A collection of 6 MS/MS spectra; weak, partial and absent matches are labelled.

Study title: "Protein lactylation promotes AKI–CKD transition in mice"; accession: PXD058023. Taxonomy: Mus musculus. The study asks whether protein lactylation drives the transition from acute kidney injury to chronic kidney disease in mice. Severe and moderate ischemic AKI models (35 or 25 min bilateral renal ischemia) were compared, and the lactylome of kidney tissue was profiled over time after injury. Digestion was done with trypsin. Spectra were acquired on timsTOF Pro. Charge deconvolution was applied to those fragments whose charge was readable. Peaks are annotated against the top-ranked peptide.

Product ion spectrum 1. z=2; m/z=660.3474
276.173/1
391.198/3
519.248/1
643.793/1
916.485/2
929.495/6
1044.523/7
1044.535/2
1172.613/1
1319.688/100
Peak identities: y5 519.248 | y8 +PVK[hydroxyisobutyryl] 929.495 | y9 +D 1044.523 | y10 +K 1172.613 | b2 +FK 276.173 | b3 +D 391.198 | b7 916.485 | precursor 1319.688
Top hit: FKDPVK[hydroxyisobutyryl]DGEAK
P(correct): 90%
Observed mass: 1318.680 Da
Stretches of unproven order: P4-K6, G8-K11

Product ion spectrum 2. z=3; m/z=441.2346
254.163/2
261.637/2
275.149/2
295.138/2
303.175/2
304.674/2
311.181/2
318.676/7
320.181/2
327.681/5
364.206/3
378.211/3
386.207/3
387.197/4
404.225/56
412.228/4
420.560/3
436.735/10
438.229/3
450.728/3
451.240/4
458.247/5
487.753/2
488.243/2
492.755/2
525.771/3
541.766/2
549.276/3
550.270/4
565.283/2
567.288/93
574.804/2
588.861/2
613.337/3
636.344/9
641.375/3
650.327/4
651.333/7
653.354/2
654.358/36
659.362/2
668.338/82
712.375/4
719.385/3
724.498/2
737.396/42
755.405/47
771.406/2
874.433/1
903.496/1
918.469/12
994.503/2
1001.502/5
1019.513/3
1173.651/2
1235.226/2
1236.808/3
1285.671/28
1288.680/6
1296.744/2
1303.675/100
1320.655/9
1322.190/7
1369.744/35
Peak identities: y2 +QR 303.175 | y3 +T 404.225 | y4 +Y 567.288 | y5 +T 668.338 | b2 +RP 254.163 | b3 +G 311.181 | b5 +EK[hydroxyisobutyryl] 654.358 | b5(2+) 327.681 | b6 +T 755.405 | b6(2+) 378.211 | b7 +Y 918.469 | b8 +T 1019.513 | y3-17 387.197 | y4-18 549.276 | y5-18 650.327 | y8-18(2+) 525.771 | b5-18 636.344 | b5-18(2+) 318.676 | b6-18 737.396 | b7-18(2+) 450.728 | b8-18 1001.502 | b9-18(2+) 565.283
Top hit: RPGEK[hydroxyisobutyryl]TYTQR
P(correct): 90%
Observed mass: 1320.682 Da
Stretches of unproven order: R1-P2, E4-K5, Q9-R10

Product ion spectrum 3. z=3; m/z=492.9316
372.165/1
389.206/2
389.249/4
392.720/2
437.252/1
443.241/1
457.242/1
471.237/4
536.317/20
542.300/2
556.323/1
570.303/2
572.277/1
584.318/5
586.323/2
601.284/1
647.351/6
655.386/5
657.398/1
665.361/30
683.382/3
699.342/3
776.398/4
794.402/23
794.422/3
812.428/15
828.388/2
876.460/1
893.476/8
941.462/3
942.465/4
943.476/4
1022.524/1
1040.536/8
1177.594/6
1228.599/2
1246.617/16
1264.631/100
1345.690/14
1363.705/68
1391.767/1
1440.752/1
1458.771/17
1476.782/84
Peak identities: y2 +K[hydroxyisobutyryl]R 389.249 | y3 +F 536.317 | y4 +E 665.361 | y5 +E 794.402 | y6 +V 893.476 | y7 +F 1040.536 | y8 +H 1177.594 | y9 +S 1264.631 | y10 +V 1363.705 | b4 437.252 | b5 +F 584.318 | b6 +V 683.382 | b7 +E 812.428 | b8 +E 941.462 | b8(2+) 471.237 | y4-18 647.351 | y5-18 776.398 | y7-18 1022.524 | y9-18 1246.617 | y10-18 1345.690 | b7-18 794.422 | a5 556.323 | a6 655.386 | precursor 1476.782 | SHF internal 372.165
Top hit: LVSHFVEEFK[hydroxyisobutyryl]R
P(correct): 90%
Observed mass: 1475.773 Da
Stretches of unproven order: K10-R11

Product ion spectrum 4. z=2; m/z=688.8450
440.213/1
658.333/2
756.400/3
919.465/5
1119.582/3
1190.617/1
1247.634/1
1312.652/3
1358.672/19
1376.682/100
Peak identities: y8 756.400 | y9 +Y 919.465 | y10 +K[Lactyl] 1119.582 | y11 +A 1190.617 | y12 +G 1247.634 | b4-18 440.213 | precursor 1376.682
Top hit: EGAK[Lactyl]YVSHGATGK
P(correct): 40%
Observed mass: 1375.675 Da

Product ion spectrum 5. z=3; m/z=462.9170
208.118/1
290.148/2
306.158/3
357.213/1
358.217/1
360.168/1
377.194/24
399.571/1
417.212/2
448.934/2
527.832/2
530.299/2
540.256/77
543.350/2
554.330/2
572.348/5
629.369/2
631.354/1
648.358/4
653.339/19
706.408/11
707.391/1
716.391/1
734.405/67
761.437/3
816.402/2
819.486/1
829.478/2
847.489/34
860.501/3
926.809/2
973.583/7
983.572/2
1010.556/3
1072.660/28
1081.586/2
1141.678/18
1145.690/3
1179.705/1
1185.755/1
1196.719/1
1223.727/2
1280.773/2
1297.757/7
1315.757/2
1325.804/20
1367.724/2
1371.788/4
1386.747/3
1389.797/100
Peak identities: y2 +MR 306.158 | y3 +A 377.194 | y4 +Y 540.256 | y5 +L 653.339 | y6 +Y 816.402 | b3 +KID 357.213 | b5 +K[hydroxyisobutyryl]Y 734.405 | b6 +L 847.489 | b7 +Y 1010.556 | b8 +A 1081.586 | y3-17 360.168 | b5-18 716.391 | b6-18 829.478 | a5 706.408
Top hit: KIDK[hydroxyisobutyryl]YLYAMR
P(correct): 80%
Lower-ranked matches: K[hydroxyisobutyryl]IDKYLYAMR (confidence 10%)
Localization is not certain.
Observed mass: 1385.729 Da

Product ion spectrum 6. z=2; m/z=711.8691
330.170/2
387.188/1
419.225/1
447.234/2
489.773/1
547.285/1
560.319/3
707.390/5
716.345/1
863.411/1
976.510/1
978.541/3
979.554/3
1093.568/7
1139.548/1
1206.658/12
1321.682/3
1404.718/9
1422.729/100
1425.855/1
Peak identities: y3 +YHK 447.234 | y4 +L 560.319 | y5 +F 707.390 | y7 +GK[hydroxyisobutyryl] 978.541 | y7(2+) 489.773 | y8 +D 1093.568 | y8(2+) 547.285 | y9 +I 1206.658 | y10 +D 1321.682 | b3 +TDI 330.170 | b6 +DGK[hydroxyisobutyryl] 716.345 | b7 +F 863.411 | b8 +L 976.510 | b9 +Y 1139.548 | precursor 1422.729 | DGK[hydroxyisobutyryl] internal 387.188 | GK[hydroxyisobutyryl]F internal 419.225
Top hit: TDIDGK[hydroxyisobutyryl]FLYHK
P(correct): 85%
Observed mass: 1421.724 Da
Stretches of unproven order: G5-K6, H10-K11